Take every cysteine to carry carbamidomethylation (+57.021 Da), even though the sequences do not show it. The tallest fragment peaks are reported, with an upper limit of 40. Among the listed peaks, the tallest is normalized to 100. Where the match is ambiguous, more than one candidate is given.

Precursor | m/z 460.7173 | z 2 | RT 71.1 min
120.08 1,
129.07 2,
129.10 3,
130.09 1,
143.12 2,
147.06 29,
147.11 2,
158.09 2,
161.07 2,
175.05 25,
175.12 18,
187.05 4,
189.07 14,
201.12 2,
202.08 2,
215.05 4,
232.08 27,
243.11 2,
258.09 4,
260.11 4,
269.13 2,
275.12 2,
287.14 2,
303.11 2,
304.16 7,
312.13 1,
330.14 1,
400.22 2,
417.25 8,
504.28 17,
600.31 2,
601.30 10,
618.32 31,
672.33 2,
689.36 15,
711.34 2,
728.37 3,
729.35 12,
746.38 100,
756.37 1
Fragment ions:
m/z 175.12: y1
m/z 304.16: y2
m/z 417.25: y3
m/z 504.28: y4
m/z 618.32: y5
m/z 689.36: y6
m/z 746.38: y7
m/z 175.05: b1
m/z 232.08: b2
m/z 303.11: b3
m/z 158.09: y1-NH3
m/z 287.14: y2-NH3
m/z 400.22: y3-NH3
m/z 600.31: y5-H2O
m/z 601.30: y5-NH3
m/z 672.33: y6-NH3
m/z 728.37: y7-H2O
m/z 729.35: y7-NH3
m/z 147.06: a1
m/z 275.12: a3
m/z 129.07: internal GA
m/z 201.12: internal SL
m/z 202.08: internal NS
m/z 243.11: internal GAN
m/z 330.14: internal GANS
Candidate: [Carbamyl]-MGANSLER
Reliability: 0.99
Modified residues: carbamylation on the N-terminus
Formula: C35H61N13O14S
Theoretical neutral mass: 919.4182 Da
Error: +2.0 ppm
Share of listed intensity explained: 87%
Bond coverage: 7 of 7
From protein: Heterogeneous nuclear ribonucleoprotein M (HNRNPM, P52272)
Species: Homo sapiens
Neutral mass: 919.420 Da

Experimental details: Organism: Homo sapiens. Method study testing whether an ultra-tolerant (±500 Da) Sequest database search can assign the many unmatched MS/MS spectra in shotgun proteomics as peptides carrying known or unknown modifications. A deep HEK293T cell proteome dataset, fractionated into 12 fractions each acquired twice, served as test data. The sample: strain: HEK293T; material: cells; method: Q Exactive, data-dependent MS/MS. Cleavage enzyme: trypsin. The peptide ions were fragmented by HCD.